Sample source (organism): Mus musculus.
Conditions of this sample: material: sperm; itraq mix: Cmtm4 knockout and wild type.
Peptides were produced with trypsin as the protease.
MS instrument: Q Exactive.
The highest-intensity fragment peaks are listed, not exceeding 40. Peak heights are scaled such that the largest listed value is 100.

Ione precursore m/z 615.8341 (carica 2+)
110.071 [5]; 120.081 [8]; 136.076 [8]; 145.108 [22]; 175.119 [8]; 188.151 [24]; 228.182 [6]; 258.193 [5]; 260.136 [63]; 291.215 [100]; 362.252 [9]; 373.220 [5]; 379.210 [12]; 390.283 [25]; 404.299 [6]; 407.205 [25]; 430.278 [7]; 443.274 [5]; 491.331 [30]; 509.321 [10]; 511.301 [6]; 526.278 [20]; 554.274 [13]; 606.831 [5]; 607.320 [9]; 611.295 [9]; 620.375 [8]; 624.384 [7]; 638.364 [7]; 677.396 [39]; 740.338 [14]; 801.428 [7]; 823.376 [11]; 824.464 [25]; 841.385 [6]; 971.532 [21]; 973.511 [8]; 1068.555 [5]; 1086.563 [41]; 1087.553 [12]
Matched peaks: 291.215 y1 +K[iTRAQ4plex], 390.283 y2 +V, 491.331 y3 +T, 620.375 y4 +E, 677.396 y5 +G, 824.464 y6 +F, 971.532 y7 +F, 260.136 b1 +[iTRAQ4plex]-D, 407.205 b2 +F, 554.274 b3 +F, 611.295 b4 +G, 740.338 b5 +E, 841.385 b6 +T, 823.376 b6-H2O, 379.210 a2, 526.278 a3, 606.831 precursor-H2O(2+), 607.320 precursor-NH3(2+), 120.081 imm. F, 145.108 whole tag
Interpretation: [iTRAQ4plex]-DFFGETVK[iTRAQ4plex]
Confidence: secure, 99%
PTMs: an iTRAQ 4-plex tag on the N-terminus and an iTRAQ 4-plex tag on K8
Molecular formula: C52[13C]6H87N11[15N]2O16
Intensity explained: 71%
Cleavages seen: 7 of 7
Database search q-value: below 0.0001
From protein: Glutathione S-transferase kappa 1 (Gstk1, Q9DCM2)
Position in protein: 86-93